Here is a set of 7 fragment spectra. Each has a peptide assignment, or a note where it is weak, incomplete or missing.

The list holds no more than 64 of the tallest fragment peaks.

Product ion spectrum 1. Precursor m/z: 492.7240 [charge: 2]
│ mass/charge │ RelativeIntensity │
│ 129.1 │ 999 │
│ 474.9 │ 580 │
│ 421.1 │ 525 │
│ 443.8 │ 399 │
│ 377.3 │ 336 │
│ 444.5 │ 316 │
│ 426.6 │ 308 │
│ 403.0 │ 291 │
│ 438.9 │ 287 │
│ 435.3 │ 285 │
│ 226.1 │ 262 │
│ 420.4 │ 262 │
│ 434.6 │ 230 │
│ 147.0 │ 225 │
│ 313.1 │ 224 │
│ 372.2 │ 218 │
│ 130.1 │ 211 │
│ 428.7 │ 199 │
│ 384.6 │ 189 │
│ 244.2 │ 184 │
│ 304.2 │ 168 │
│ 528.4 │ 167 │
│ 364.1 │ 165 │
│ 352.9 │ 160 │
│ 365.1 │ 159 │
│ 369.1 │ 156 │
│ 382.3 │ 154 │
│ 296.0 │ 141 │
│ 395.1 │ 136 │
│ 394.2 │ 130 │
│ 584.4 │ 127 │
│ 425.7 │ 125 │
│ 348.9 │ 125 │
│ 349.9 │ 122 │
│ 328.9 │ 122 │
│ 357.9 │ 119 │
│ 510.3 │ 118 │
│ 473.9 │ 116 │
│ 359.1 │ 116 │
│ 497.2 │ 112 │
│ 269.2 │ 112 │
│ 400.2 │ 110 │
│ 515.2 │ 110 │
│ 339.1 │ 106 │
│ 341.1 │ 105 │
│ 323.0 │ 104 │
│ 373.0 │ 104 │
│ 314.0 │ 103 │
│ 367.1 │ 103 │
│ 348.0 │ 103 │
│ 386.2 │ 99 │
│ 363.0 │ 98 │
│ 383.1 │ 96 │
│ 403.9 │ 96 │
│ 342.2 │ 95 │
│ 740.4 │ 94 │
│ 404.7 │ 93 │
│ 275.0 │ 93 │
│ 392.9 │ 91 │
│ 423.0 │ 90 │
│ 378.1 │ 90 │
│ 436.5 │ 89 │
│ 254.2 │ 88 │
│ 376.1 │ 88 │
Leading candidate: KDDKS[Phospho]SPK (65%); alternatively none of these (35%)
Annotation:
y(1)-H2O: 129.1
y(1): 147.0
b(2)-H2O or y(2)-H2O: 226.1
b(2) or y(2): 244.2
b(3)-H2O: 341.1
y(4)-H3PO4: 400.2
precursor-H3PO4++: 443.8
y(5)-H3PO4: 528.4
b(7)-H3PO4: 740.4

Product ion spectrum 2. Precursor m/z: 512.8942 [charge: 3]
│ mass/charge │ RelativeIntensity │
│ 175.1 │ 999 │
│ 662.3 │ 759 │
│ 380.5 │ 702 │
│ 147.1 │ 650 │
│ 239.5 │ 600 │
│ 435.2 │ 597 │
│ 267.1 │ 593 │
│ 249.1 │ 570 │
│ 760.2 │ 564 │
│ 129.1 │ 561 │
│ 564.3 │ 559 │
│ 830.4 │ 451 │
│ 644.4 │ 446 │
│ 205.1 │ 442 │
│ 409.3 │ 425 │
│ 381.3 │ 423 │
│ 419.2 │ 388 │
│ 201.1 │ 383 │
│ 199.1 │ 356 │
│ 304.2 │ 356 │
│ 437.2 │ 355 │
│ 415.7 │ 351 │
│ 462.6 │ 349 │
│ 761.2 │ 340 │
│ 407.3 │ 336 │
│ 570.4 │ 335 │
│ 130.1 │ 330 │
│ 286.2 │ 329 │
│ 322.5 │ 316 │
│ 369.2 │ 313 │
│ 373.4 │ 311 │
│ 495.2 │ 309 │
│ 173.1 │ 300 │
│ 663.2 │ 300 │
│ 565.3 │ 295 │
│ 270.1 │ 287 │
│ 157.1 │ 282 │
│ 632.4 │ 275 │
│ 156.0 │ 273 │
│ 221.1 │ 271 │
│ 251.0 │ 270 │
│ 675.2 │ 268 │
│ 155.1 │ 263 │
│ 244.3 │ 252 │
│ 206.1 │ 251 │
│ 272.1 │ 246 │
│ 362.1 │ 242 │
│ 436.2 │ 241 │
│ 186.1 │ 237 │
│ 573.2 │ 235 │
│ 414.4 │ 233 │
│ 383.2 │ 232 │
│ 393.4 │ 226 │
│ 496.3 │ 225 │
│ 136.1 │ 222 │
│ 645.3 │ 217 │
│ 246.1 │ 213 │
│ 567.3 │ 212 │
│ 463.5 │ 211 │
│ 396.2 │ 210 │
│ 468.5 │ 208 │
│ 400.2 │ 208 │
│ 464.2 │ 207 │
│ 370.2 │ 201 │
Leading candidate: SSESLSSVPSS[Phospho]PHR (50%); alternatively SSESLSSVPS[Phospho]SPHR (45%)
Annotation for the leading candidate:
a(2): 147.1
b(2)-H2O or y(1)-H2O: 157.1
y(1) or b(2): 175.1
b(3): 304.2
y(3): 409.3
y(9)-H3PO4++: 468.5
b(6)-H2O: 573.2
y(6)-H3PO4: 662.3
y(6): 760.2
y(6) M+1: 761.2

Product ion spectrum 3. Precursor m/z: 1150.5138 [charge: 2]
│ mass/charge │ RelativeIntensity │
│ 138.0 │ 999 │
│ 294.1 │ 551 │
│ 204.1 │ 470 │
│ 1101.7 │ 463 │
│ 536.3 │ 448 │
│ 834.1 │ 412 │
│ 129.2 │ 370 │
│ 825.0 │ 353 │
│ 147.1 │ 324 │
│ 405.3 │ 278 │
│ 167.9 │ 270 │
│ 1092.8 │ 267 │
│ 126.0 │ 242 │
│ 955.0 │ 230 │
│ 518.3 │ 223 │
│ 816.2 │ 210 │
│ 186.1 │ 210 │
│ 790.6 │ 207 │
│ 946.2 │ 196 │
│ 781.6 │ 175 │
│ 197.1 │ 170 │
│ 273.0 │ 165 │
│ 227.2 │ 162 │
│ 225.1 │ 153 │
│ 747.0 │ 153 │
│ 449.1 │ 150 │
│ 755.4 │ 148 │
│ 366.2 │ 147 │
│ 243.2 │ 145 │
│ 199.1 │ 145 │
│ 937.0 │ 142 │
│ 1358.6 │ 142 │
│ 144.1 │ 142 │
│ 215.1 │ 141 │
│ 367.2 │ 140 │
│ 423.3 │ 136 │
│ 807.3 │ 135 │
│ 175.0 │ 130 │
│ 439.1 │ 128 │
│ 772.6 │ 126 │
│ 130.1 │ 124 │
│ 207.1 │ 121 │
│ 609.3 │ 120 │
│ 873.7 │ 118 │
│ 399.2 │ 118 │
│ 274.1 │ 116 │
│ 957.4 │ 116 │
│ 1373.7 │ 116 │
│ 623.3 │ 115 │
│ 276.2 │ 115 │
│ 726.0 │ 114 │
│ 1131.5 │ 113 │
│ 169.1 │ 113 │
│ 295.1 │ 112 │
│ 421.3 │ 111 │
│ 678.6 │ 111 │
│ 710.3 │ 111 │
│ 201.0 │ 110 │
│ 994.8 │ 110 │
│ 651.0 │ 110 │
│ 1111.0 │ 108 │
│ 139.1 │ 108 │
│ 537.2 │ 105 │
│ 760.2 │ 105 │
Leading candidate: ELSHS[Phospho]PPRENSFESSLEFK (75%); alternatively ELSHSPPRENS[Phospho]FESSLEFK (15%)
Annotation for the leading candidate:
y(1)-H2O: 129.2
y(1): 147.1
a(2): 215.1
b(2)-H2O: 225.1
b(2): 243.2
y(2)-H2O: 276.2
y(2): 294.1
y(3)-H2O: 405.3
y(3): 423.3
a(4): 439.1
b(4)-H2O: 449.1
y(4)-H2O: 518.3
y(4) or b(5)-H3PO4: 536.3
y(5): 623.3
y(6): 710.3
b(13)-H3PO4++: 747.0
b(14)-H3PO4++: 790.6
y(14)-H2O++: 825.0
y(14)++ or b(15)-H3PO4++: 834.1
y(16)-H3PO4++: 937.0
b(17)-H3PO4++: 955.0
precursor-H3PO4++: 1101.7

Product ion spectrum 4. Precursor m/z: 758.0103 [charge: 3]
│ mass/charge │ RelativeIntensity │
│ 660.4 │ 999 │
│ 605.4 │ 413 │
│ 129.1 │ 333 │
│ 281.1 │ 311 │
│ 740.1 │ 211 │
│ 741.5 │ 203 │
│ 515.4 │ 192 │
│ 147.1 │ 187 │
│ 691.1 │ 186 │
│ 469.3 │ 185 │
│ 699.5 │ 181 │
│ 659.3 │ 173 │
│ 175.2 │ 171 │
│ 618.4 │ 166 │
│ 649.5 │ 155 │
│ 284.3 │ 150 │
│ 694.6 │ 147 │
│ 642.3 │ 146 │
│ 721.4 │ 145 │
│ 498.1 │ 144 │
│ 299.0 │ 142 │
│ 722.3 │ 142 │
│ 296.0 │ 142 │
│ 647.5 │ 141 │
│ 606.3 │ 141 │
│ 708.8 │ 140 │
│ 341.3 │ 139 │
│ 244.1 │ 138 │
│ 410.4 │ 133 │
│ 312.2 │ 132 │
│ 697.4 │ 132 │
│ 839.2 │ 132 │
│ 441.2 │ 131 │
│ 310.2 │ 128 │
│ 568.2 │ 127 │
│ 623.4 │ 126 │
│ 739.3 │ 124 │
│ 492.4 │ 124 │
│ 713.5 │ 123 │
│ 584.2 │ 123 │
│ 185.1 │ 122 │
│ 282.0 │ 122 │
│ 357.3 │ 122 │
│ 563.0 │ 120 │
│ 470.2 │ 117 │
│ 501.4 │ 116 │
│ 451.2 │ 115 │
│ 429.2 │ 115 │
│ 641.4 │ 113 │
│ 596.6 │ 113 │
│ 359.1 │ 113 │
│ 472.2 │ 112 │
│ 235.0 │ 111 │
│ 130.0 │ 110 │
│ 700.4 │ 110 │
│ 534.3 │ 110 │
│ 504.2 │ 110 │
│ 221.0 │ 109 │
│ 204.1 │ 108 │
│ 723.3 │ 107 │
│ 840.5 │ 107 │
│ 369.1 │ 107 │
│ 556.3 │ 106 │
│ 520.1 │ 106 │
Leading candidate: unidentified

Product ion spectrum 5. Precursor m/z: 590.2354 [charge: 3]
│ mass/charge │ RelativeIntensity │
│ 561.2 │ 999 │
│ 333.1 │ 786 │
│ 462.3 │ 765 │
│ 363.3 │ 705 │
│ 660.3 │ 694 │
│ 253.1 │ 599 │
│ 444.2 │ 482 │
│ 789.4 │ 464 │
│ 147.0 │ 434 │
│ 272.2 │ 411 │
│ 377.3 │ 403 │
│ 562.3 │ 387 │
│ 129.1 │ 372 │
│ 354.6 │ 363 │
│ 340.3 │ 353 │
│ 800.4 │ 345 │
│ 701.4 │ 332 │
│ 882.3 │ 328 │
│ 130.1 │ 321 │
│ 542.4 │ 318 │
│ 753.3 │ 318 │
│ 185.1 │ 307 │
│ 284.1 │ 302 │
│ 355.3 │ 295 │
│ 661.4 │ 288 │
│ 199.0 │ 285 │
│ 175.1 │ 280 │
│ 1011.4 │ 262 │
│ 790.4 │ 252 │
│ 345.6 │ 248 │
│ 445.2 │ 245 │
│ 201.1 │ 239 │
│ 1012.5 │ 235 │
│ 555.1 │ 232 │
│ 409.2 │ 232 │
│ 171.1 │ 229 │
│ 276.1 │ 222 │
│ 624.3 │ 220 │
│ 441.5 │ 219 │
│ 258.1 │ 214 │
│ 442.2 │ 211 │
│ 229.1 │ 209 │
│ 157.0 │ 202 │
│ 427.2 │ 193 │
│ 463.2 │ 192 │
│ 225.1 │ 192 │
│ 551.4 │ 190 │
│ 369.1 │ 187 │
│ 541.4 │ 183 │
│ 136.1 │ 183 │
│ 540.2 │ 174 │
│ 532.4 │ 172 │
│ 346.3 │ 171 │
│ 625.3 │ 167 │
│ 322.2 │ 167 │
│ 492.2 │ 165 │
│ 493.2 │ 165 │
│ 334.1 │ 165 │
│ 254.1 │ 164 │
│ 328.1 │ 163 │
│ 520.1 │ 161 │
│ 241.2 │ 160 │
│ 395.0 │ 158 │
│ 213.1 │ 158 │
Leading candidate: DHSSQS[Phospho]EEEVVEGEK (80%); alternatively DHSS[Phospho]QSEEEVVEGEK (15%)
Annotation for the leading candidate:
y(1)-H2O: 129.1
y(1): 147.0
a(2): 225.1
b(2): 253.1
y(2)-H2O: 258.1
y(2): 276.1
b(3)-H2O: 322.2
y(3): 333.1
b(3): 340.3
b(7)-H3PO4++: 377.3
b(4)-H2O: 409.2
b(4): 427.2
y(4): 462.3
y(4) M+1: 463.2
b(5) or b(9)++: 555.1
y(5): 561.2
y(5) M+1: 562.3
b(6)-H3PO4: 624.3
y(6): 660.3
y(6) M+1: 661.4
y(7): 789.4
y(7) M+1: 790.4
b(8)-H3PO4: 882.3
b(9)-H3PO4: 1011.4

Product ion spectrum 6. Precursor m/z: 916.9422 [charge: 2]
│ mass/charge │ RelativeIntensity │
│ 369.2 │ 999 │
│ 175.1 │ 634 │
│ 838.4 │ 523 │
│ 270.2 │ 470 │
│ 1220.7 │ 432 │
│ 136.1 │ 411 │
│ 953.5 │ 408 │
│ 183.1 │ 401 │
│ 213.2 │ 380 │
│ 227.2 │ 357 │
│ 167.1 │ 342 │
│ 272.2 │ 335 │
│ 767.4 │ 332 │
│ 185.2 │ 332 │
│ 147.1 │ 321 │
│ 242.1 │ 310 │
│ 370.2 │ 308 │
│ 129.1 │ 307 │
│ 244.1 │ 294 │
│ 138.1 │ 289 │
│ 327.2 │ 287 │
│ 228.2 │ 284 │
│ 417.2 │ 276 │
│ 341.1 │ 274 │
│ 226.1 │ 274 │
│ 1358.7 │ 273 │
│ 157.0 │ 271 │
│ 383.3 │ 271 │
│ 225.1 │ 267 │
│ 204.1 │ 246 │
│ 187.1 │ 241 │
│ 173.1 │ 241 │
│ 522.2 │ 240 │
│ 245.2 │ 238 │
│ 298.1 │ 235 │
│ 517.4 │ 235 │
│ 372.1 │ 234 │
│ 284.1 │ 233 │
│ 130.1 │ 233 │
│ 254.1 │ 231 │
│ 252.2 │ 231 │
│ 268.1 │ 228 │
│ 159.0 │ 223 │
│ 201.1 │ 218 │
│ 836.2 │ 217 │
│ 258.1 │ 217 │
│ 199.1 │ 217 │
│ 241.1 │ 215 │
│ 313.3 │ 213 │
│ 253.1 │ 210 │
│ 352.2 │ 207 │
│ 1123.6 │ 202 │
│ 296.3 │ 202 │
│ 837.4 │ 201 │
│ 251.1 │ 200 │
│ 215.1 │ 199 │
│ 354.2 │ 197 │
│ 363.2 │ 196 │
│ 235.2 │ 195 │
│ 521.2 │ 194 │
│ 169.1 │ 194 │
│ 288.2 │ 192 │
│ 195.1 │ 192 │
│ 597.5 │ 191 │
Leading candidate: LSSASS[Phospho]PGLDAGLVEPPR (80%); alternatively LSSAS[Phospho]SPGLDAGLVEPPR (15%)
Annotation for the leading candidate:
y(1)-H2O: 157.0
a(2): 173.1
y(1): 175.1
b(2)-H2O: 183.1
b(2): 201.1
y(2)-H2O: 254.1
b(3)-H2O: 270.2
y(2): 272.2
b(3): 288.2
b(4)-H2O: 341.1
y(3)-NH3: 352.2
y(3): 369.2
y(3) M+1: 370.2
y(7): 767.4
y(8): 838.4
y(9): 953.5
y(11): 1123.6
y(12): 1220.7

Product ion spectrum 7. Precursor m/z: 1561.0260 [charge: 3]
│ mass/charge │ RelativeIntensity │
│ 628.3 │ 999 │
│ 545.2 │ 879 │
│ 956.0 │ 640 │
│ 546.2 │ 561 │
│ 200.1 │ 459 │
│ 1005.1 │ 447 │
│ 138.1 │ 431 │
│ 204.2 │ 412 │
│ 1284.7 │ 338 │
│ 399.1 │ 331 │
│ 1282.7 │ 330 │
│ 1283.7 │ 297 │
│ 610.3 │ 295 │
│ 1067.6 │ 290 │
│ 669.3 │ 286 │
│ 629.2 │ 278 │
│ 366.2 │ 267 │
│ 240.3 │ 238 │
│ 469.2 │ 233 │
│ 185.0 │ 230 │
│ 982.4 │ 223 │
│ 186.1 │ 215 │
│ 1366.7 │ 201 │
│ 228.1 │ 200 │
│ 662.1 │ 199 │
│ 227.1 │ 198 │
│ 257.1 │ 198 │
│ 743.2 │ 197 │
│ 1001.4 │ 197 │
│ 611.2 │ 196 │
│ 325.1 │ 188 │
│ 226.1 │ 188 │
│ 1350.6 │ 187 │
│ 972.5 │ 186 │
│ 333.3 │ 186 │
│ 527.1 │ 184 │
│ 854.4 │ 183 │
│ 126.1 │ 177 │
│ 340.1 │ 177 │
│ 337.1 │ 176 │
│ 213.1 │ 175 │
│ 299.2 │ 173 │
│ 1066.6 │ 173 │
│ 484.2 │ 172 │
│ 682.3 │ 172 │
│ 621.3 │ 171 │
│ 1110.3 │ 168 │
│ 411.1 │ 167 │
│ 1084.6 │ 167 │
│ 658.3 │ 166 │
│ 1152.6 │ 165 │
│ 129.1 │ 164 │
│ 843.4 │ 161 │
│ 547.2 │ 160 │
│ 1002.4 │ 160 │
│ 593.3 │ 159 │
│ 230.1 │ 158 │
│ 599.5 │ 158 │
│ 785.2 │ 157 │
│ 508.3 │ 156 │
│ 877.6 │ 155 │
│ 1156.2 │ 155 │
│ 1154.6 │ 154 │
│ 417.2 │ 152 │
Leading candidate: unknown

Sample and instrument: Sample organism: Mus musculus. The mass spectrometer used for acquisition was Orbitrap Fusion Lumos. Fragments were measured at unit resolution, so match them within 0.5 m/z.